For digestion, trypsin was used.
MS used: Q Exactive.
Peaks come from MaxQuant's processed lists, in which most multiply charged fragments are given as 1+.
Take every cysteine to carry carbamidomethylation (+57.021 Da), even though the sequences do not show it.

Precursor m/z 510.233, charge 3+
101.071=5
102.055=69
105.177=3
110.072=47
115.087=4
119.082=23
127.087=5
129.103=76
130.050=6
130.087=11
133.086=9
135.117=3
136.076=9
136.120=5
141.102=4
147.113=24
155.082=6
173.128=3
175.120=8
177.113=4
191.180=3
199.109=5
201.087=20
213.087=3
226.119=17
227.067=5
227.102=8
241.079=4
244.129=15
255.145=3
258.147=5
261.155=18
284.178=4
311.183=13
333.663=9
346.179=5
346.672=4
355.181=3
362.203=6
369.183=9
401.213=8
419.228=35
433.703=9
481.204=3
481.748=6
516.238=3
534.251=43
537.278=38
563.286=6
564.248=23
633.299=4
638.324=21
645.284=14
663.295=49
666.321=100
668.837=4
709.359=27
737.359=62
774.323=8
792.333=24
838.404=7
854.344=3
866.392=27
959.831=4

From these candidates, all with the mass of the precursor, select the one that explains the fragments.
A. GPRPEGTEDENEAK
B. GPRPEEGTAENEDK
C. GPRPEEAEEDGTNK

C - GPRPEEAEEDGTNK. Matched b and y ions: 4 for A, 6 for B and 16 for C.

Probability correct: 99%
Peaks accounted for: 102.055: E immonium, 127.087: a2, 129.103: y1-H2O, 130.087: y1-NH3, 147.113: y1, 155.082: b2, 199.109: internal PE-CO, 201.087: internal EA, 227.102: internal PE, 244.129: y2-NH3, 261.155: y2, 311.183: b3, 333.663: b6²⁺, 362.203: y3, 369.183: b7²⁺, 401.213: y4-H2O, 419.228: y4, 433.703: b8²⁺, 516.238: y5-H2O, 534.251: y5, 537.278: b5, 638.324: a6, 645.284: y6-H2O, 663.295: y6, 666.321: b6, 709.359: a7, 737.359: b7, 774.323: y7-H2O, 792.333: y7, 838.404: a8, 866.392: b8